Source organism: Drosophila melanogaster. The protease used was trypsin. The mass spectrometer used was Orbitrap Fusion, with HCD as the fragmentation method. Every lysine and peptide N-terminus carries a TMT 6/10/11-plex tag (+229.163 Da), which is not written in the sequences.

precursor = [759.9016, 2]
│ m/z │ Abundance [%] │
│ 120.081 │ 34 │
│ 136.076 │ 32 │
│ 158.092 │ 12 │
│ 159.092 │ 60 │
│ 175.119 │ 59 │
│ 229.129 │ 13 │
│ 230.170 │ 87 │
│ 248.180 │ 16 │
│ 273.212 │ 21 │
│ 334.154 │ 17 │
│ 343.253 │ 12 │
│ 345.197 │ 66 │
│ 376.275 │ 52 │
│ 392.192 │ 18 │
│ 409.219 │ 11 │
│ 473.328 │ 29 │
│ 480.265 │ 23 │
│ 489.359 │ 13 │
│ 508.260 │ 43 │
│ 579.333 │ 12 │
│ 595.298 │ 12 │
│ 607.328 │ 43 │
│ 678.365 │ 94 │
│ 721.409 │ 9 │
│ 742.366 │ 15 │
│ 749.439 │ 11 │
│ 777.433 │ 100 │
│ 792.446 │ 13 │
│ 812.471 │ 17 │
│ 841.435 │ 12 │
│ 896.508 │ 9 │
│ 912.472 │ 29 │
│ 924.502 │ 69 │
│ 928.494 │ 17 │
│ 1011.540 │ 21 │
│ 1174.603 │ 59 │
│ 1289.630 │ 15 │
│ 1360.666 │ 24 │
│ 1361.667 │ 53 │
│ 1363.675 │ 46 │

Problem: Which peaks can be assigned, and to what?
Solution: y1 (175.119), y3 (409.219), y4 (595.298), y5 (742.366), y6 (841.435), y7 (912.472), y8 (1011.540), y9 (1174.603), b1 (345.197), b2 (508.260), b3 (607.328), b4 (678.365), b5 (777.433), b6 (924.502), y1-NH3 (158.092), y2-NH3 (229.129), y3-NH3 (392.192), a2 (480.265), a3 (579.333), a5 (749.439), a6 (896.508), int. FW (334.154), immonium F (120.081), immonium Y (136.076), immonium W (159.092), whole tag (230.170)

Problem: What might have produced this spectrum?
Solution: {"DYVAVFWYAR": "99%"}

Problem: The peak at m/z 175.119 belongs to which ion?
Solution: Peak at m/z 175.119, assigned y1: the last residue (R), charge 1+.